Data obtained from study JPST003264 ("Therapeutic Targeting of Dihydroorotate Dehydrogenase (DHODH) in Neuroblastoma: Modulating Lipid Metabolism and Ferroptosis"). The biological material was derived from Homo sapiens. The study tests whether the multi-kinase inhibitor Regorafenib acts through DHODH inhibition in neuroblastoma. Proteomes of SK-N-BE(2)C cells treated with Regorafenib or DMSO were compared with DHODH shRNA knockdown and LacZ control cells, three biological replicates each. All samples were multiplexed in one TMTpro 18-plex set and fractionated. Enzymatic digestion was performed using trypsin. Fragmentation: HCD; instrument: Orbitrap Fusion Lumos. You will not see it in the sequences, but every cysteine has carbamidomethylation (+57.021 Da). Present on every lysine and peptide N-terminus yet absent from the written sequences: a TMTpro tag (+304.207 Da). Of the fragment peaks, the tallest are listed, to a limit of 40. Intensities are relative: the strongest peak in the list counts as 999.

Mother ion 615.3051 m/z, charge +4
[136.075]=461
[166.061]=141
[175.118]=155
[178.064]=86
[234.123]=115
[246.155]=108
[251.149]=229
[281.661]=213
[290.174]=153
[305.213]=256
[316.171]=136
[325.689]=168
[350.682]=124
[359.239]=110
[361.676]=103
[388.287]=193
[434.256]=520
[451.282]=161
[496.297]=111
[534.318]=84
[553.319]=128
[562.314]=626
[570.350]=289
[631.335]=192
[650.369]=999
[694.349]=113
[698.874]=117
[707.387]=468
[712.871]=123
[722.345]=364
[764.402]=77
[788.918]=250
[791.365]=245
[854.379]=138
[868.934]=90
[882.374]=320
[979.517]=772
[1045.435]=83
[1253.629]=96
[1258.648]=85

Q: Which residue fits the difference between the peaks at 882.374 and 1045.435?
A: Taking the difference yields 163.061, in agreement with tyrosine (Y), residue mass 163.063.

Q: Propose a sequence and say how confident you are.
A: EQCCYNCGKPGHLAR
Chance of being right: 99%

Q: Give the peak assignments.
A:
y1 +R: 175.12
y2 +A: 246.16
y3 +L: 359.24
y4 +H: 496.30
y5 +G: 553.32
y6 +P: 650.37
y6++: 325.69
y8++ +GK: 570.35
y10++ +NC: 707.39
y11++ +Y: 788.92
y12++ +C: 868.93
b1 +E: 434.26
b2 +Q: 562.31
b3 +C: 722.35
b4 +C: 882.37
b5 +Y: 1045.44
y10-NH3++: 698.87
a2: 534.32
a3: 694.35
a4: 854.38
internal-HL: 251.15
internal-NCGK: 764.40
immonium Y: 136.08
intact tag: 305.21

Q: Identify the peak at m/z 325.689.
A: The ion y6++ accounts for m/z 325.689: the last 6 residues (PGHLAR), charge 2+.